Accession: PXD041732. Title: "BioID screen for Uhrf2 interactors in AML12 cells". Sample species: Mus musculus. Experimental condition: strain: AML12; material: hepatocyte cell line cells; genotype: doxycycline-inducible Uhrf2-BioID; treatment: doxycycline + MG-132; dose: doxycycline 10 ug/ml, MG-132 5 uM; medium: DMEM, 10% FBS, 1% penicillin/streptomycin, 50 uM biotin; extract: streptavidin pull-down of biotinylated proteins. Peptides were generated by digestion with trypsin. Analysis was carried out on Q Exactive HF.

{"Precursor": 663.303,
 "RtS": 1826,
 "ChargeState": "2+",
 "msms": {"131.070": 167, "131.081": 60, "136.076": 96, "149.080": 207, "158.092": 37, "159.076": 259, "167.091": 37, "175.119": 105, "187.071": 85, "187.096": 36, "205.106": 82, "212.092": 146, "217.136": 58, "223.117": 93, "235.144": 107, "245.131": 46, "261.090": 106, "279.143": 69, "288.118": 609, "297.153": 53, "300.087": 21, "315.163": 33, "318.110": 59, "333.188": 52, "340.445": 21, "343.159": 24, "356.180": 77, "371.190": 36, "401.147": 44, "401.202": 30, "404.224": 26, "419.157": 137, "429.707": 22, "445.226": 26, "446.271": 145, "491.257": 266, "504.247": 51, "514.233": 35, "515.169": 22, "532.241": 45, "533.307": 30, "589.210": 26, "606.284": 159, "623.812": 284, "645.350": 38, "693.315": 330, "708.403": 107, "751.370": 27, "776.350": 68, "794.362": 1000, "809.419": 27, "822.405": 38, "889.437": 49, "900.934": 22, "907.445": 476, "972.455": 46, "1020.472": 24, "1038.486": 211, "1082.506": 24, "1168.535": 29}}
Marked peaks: 794.362 (y8); 288.118 (b3); 907.445 (y9); 693.315 (y7); 491.257 (y5); 159.076 (b2); 1038.486 (y10); 606.284 (y6); 419.157 (b4); 261.090 (internal-EM); 175.119 (y1); 187.071 (internal-GE); 776.350 (y8-H2O); 131.081 (a2); 318.110 (internal-GEM); 217.136 (internal-ML-CO); 333.188 (y3); 504.247 (a5); 889.437 (y9-H2O); 245.131 (internal-ML); 532.241 (b5); 401.147 (b4-H2O); 158.092 (y1-NH3); 514.233 (b5-H2O); 445.226 (y9-H2O^2); 404.224 (y4); 1020.472 (y10-H2O)
Sequence: TGEMLTSDSASAR
Confidence: confident
PTMs: none
Chemical formula: C51H88N16O23S
Calculated mass: 1324.5929 Da
Bond coverage: 10 of 12
Protein: Breast cancer type 1 susceptibility protein homolog (Brca1, P48754)
Protein positions: 386-398
Species: Mus musculus